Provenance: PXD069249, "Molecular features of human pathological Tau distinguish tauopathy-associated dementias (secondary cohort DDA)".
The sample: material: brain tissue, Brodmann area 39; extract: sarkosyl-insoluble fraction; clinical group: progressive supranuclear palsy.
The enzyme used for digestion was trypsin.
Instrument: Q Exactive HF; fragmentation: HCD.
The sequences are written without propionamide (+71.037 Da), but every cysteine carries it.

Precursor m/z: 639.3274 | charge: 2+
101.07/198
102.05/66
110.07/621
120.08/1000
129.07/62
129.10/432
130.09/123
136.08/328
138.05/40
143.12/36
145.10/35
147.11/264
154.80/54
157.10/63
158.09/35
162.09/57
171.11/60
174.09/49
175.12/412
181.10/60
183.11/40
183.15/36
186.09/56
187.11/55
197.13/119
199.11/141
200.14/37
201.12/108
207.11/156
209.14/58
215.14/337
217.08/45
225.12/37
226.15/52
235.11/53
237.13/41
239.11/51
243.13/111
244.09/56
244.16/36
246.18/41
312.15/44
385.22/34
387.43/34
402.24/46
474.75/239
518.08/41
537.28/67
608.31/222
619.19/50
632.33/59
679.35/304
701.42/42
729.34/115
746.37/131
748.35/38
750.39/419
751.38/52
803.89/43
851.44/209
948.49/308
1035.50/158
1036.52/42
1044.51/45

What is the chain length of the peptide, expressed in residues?
A total of 12 residues.

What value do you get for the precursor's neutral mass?
By the relation M = (m/z − 1.00728) × 2, M is 1276.640 Da.

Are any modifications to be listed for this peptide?
No, there is none to report.

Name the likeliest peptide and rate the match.
ELSPTAAANFTR (prob. 99%)

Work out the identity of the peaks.
y1 at 175.12, y4 at 537.28, y5 at 608.31, y6 at 679.35, y7 at 750.39, y8 at 851.44, y9 at 948.49, y9++ at 474.75, b2 at 243.13, y1-NH3 at 158.09, b2-H2O at 225.12, b3-H2O at 312.15, a1 at 102.05, a2 at 215.14, int PT-CO at 171.11, int PT-H2O at 181.10, int LS-H2O at 183.11, int AN at 186.09, int PT at 199.11, int LS at 201.12, Imm-F at 120.08

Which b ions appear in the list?
b2.

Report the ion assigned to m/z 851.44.
The peak at m/z 851.44 is y8: the last 8 residues (TAAANFTR), charge 1+.

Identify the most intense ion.
m/z 120.08, ion Imm-F, the immonium ion of phenylalanine.